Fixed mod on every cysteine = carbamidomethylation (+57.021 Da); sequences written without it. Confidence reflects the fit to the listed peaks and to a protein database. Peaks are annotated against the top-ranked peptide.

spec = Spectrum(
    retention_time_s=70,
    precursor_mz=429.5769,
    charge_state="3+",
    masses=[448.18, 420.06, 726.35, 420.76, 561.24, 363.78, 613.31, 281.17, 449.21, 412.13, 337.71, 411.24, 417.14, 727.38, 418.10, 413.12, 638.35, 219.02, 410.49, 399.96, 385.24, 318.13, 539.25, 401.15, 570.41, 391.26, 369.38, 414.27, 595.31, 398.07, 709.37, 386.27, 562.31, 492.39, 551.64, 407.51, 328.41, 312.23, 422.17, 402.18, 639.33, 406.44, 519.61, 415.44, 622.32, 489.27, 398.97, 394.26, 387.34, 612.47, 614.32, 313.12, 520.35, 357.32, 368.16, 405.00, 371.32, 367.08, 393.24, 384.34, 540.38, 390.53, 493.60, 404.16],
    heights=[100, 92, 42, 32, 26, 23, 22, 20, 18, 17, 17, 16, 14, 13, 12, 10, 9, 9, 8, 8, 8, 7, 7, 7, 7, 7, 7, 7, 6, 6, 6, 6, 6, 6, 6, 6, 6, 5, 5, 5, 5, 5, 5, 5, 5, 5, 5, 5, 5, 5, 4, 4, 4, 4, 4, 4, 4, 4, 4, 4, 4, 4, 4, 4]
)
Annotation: 391.26 -> y3 +DKE, 448.18 -> y4 +G, 561.24 -> y5 +L, 337.71 -> y6(2+) +L, 613.31 -> b6, 726.35 -> b7 +L, 363.78 -> b7(2+), 420.06 -> b8(2+) +L, 411.24 -> b8-H2O(2+), 281.17 -> y5(2+) or b3-NH3, 449.21 -> y4 13C, 562.31 -> y5 13C, 614.32 -> b6 13C, 727.38 -> b7 13C
First choice: IALESVLLGDKE [0.99]
Calculated monoisotopic mass: 1285.7129 Da | Backbone bonds with an ion: 4 of 11 | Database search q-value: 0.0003 | Order not shown by the fragments: I1-V6, D10-E12

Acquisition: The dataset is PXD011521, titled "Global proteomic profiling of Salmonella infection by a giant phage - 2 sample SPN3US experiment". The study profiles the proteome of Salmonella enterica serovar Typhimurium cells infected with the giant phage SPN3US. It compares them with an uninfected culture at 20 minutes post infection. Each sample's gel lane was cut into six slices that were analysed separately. The proteins underwent trypsin digestion. Measurements were performed with LTQ Orbitrap Velos as the instrument. Low-resolution MS/MS; allow 0.5 m/z on fragment masses.